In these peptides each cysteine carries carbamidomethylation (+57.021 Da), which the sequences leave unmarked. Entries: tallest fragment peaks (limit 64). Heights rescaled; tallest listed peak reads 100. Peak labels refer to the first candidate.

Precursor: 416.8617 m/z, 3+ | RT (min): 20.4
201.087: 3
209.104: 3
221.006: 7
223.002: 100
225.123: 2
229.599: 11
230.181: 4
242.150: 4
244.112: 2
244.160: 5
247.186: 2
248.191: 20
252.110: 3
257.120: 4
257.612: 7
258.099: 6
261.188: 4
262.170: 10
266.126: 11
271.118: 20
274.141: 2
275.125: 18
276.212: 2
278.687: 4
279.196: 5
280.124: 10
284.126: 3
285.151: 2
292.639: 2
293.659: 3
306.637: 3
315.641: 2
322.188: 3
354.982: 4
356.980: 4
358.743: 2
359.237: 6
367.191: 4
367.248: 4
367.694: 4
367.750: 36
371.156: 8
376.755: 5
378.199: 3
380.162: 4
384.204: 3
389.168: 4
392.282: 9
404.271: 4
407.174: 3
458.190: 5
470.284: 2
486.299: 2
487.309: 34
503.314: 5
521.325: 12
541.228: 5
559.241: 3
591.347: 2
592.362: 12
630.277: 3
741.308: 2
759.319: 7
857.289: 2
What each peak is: 279.196 = y2 +QK(+4.03), 392.282 = y3 +L, 521.325 = y4 +E, 592.362 = y5 +A, 275.125 = b2 +HH, 389.168 = b3 +N, 857.289 = b7, 261.188 = y2-H2O, 262.170 = y2-NH3, 503.314 = y4-H2O, 371.156 = b3-H2O, 458.190 = b4-H3PO4, 229.599 = b4-H3PO4 2+, 559.241 = b5-H3PO4, 280.124 = b5-H3PO4 2+, 630.277 = b6-H3PO4, 315.641 = b6-H3PO4 2+, 759.319 = b7-H3PO4, 380.162 = b7-H3PO4 2+, 384.204 = precursor-H3PO4 3+
Top hit: HHNS(+79.97)TAELQK(+4.03), good, 95%
PTMs: phosphorylation on S4 and a SILAC label on K10 | Calculated monoisotopic mass: 1247.5598 Da | Intensity explained: 28% | Backbone bonds with an ion: 6 of 9

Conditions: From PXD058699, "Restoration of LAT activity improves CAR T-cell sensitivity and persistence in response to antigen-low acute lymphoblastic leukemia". The sample was obtained from Homo sapiens. Conditions of this sample: strain: Jurkat (CD22BBz CAR clone) co-incubated with NALM6; material: cells; time: 15 min co-incubation; extract: phosphopeptides (TiO2 and Fe-NTA enrichment); fraction: high pH fraction 11. The digest was prepared with trypsin. The fragmentation method was HCD, and the measurements were made on Q Exactive HF-X.